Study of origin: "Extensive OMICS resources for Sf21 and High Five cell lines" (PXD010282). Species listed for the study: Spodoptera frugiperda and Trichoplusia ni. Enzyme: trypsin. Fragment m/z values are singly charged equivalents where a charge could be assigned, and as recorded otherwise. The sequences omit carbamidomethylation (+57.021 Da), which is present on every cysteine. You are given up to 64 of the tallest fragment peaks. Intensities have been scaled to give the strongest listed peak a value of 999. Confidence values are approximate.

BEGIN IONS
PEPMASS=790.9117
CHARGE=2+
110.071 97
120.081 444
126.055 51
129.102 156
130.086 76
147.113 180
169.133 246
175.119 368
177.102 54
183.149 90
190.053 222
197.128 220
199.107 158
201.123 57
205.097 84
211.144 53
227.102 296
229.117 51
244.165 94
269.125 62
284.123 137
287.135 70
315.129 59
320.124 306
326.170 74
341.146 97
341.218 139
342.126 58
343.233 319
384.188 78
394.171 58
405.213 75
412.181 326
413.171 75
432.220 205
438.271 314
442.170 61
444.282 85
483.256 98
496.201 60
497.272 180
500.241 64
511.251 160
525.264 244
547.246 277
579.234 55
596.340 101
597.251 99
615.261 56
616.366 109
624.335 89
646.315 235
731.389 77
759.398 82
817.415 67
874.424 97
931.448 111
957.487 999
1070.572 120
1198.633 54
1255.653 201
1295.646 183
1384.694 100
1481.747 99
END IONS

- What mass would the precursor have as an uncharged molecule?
  1579.809 Da, found by subtracting 1.00728 from the m/z and multiplying the difference by 2.

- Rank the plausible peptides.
  VPEGGAIPEDATTPVK (prob. 99%)

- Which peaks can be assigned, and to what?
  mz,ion
129.10,y1-H2O
130.09,y1-NH3
147.11,y1
169.13,a2
197.13,b2
284.12,internal-PEG
315.13,internal-EGGA
326.17,b3
341.15,internal-PEGG
343.23,y3
412.18,internal-PEGGA
444.28,y4
483.26,a6
511.25,b6
525.26,internal-PEGGAI
596.34,a7
615.26,internal-PEDATT
616.37,y6
624.34,b7
731.39,y7
957.49,y9
1070.57,y10
1198.63,y12
1255.65,y13
1384.69,y14
1481.75,y15

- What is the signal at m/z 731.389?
  Peak m/z 731.389 -> y7: the last 7 residues (DATTPVK), charge 1+.

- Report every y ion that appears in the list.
  y1, y3, y4, y6, y7, y9, y10, y12, y13, y14 and y15.